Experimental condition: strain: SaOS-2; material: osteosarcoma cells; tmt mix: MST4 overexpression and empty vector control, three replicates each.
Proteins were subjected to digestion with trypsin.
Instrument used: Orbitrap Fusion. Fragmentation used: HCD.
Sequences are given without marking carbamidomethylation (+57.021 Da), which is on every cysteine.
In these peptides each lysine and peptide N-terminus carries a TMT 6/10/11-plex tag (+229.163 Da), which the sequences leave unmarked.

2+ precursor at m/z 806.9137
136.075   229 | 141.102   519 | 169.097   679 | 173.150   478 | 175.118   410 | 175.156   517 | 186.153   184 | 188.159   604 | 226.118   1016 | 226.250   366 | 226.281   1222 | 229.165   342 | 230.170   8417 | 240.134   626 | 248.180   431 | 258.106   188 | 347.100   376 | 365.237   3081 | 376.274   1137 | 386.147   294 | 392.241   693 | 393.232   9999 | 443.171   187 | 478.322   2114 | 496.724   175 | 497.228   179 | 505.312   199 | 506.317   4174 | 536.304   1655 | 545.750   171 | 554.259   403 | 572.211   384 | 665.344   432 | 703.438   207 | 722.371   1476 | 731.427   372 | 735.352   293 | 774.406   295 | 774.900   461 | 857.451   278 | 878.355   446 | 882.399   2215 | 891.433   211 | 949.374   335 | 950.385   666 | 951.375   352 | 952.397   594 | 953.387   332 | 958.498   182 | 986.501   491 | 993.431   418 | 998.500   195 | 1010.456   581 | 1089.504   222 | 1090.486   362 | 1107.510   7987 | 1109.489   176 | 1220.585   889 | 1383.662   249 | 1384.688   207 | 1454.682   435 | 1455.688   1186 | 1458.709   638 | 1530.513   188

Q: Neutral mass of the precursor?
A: The expression (m/z − 1.00728) × 2 evaluates to 1611.813 Da.

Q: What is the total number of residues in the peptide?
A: Peptide length = 9 residues.

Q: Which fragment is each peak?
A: 136.075 -> imm(Y); 226.118 -> int PQ; 230.170 -> tag ion; 347.100 -> int CGE; 365.237 -> a1; 376.274 -> y1; 386.147 -> int PQC; 393.232 -> b1; 443.171 -> int PQCG; 478.322 -> a2; 496.724 -> y6-18^2; 497.228 -> y6-18^2 isotope; 506.317 -> b2; 536.304 -> y2; 545.750 -> y7-17^2; 554.259 -> y7^2; 572.211 -> int PQCGE; 665.344 -> y3; 722.371 -> y4; 731.427 -> b4; 882.399 -> y5; 993.431 -> y6-17; 1010.456 -> y6; 1089.504 -> y7-18; 1090.486 -> y7-17; 1107.510 -> y7; 1220.585 -> y8

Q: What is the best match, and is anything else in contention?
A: YIPQCGECK 99%

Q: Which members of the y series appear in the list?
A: y1, y2, y3, y4, y5, y6, y7 and y8.

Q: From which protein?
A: Alcohol dehydrogenase class-3 (ADH5, P11766), residues 93 to 101.